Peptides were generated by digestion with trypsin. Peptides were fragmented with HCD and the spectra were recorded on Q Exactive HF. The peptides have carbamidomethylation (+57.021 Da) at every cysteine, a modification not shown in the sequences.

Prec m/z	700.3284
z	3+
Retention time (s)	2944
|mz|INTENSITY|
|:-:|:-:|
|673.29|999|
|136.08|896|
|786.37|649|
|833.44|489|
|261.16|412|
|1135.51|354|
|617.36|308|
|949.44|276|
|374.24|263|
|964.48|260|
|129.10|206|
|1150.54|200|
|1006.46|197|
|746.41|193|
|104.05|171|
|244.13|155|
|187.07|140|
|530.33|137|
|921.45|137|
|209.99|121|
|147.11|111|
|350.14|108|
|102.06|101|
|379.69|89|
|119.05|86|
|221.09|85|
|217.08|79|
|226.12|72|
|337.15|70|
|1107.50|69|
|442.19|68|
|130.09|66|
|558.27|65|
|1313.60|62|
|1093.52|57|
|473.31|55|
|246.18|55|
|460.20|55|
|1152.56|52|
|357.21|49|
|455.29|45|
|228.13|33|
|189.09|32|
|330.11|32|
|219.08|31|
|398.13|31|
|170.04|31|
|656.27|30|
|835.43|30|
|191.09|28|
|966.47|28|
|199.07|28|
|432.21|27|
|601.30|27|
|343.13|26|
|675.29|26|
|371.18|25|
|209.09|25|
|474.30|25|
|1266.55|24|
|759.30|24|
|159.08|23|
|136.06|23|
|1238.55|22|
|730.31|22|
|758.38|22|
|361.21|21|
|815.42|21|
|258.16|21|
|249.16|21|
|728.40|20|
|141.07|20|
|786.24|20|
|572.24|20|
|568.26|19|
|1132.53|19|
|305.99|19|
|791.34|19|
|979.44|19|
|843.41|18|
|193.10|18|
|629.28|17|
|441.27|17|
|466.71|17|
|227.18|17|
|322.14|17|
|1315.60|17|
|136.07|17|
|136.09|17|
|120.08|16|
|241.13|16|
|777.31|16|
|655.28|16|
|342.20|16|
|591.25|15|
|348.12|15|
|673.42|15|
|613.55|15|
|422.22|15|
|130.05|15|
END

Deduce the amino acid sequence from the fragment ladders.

In neutral form, the 3+ precursor at m/z 700.3284 has a mass of 2097.963 Da.

y-ion ladder, read starting at the C-terminus, from H2O plus a proton (19.018):
y1 147.11: +128.09 = K
y2 261.16: +114.05 = N
y3 374.24: +113.08 = L/I
y4 473.31: +99.07 = V
y5 530.33: +57.02 = G
y6 617.36: +87.03 = S
y7 746.41: +129.05 = E
y8 833.44: +87.03 = S
y9 964.48: +131.04 = M
y10 1093.52: +129.04 = E
y11 1150.54: +57.02 = G
y12 1313.60: +163.06 = Y
Remaining mass between the last y ion and MH+: 785.37 = a gap, not read here

b ladder from the N-terminus, baseline proton = 1.007:
b2 258.16: +257.15 = a gap that could be E + K, or R + T
b? 558.27: +300.11 = a gap that could be H + Y, or N + W
b? 673.29: +115.02 = D
b? 786.37: +113.08 = L/I
b? 949.44: +163.07 = Y
b? 1006.46: +57.02 = G
b? 1135.51: +129.05 = E
b? 1266.55: +131.04 = M

Sequence with mass gaps: [gap 257.15][gap 300.11]DLYGEMSESGVLNK. Leu and Ile weigh the same, so both are written L.

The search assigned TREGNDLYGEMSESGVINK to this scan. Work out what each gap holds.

257.15 Da is TR, whose residues add up to 257.149.
300.11 Da is EGN, whose residues add up to 300.107.
Total: 2097.964 Da calculated, 2097.963 Da from the precursor.

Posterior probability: 99%
Peak annotations: 102.06: Imm-E | 104.05: Imm-M | 129.10: y1-H2O | 130.09: y1-NH3 | 136.08: Imm-Y | 147.11: y1 | 159.08: int(EG-CO) | 187.07: int(EG) | 189.09: int(SE-CO) | 191.09: int(MS-CO) | 193.10: int(YG-CO) | 199.07: int(SE-H2O) | 217.08: int(SE) | 219.08: int(MS) | 221.09: int(YG) | 228.13: int(IN) | 241.13: b2-NH3 | 244.13: y2-NH3 | 258.16: b2 | 261.16: y2 | 330.11: int(EMS-H2O) | 337.15: b6++ | 348.12: int(EMS) | 350.14: int(YGE) | 357.21: y3-NH3 | 374.24: y3 | 466.71: b8-NH3++ | 473.31: y4 | 530.33: y5 | 558.27: b5 | 568.26: b10++ | 617.36: y6 | 655.28: b6-H2O | 673.29: b6 | 746.41: y7 | 758.38: a7 | 786.37: b7 | 833.44: y8 | 921.45: a8 | 949.44: b8 | 964.48: y9 | 1006.46: b9 | 1093.52: y10 | 1107.50: a10 | 1132.53: y11-H2O | 1135.51: b10 | 1150.54: y11 | 1238.55: a11 | 1266.55: b11 | 1313.60: y12